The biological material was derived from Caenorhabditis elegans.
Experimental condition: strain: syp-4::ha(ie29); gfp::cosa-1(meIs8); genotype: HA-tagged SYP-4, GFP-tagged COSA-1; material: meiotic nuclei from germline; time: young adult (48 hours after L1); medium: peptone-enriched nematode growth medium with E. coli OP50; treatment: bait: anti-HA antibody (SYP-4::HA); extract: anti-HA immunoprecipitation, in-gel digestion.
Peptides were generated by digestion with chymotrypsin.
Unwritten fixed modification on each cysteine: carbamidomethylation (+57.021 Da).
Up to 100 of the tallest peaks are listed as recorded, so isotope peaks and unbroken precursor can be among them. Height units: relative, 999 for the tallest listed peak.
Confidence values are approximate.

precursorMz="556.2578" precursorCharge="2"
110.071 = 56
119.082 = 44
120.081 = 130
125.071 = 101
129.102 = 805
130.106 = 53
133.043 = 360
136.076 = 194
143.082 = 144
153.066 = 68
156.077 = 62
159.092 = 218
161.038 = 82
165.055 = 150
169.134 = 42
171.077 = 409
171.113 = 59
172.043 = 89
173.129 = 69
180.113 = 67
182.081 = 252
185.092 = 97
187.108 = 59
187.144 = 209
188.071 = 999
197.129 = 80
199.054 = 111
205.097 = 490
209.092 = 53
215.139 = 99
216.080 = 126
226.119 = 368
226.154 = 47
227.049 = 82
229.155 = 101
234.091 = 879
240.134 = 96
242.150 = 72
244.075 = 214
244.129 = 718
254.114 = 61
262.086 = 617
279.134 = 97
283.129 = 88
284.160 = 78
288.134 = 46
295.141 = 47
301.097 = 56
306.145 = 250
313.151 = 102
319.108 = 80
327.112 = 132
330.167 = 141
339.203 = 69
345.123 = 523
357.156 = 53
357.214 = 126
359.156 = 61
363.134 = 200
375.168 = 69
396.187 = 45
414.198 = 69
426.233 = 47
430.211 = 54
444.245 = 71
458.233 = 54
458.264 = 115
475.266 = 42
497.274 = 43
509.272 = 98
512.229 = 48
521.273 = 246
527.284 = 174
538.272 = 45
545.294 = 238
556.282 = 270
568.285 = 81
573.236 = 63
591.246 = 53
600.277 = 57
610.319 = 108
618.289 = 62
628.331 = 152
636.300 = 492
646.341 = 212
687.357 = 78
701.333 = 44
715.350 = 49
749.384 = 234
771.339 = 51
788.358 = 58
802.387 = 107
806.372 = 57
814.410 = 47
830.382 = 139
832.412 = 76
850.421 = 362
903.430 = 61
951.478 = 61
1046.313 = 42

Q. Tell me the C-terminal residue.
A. W (tryptophan).

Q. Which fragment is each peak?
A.
ion	m/z
y1	205.097
y2	306.145
y4	521.273
y5	636.300
y6	749.384
y8	951.478
b2	262.086
b3	363.134
b5	591.246
b7	806.372
y2-18	288.134
y3-18	375.168
y5-18	618.289
b2-18	244.075
b3-18	345.123
b5-18	573.236
b6-18	701.333
b7-18	788.358
a1	133.043
a2	234.091
TID internal	330.167
IDK internal	357.214
IDKS internal	444.245
TIDK internal	458.264
imm. W	159.092

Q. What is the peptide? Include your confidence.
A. {"CTTIDKSTW": "99%"}

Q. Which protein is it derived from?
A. Peptidase S28 (pcp-3, O02252), residues 298 to 306.

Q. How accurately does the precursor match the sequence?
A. From the calculated m/z, 556.2581, an error of -0.5 ppm follows.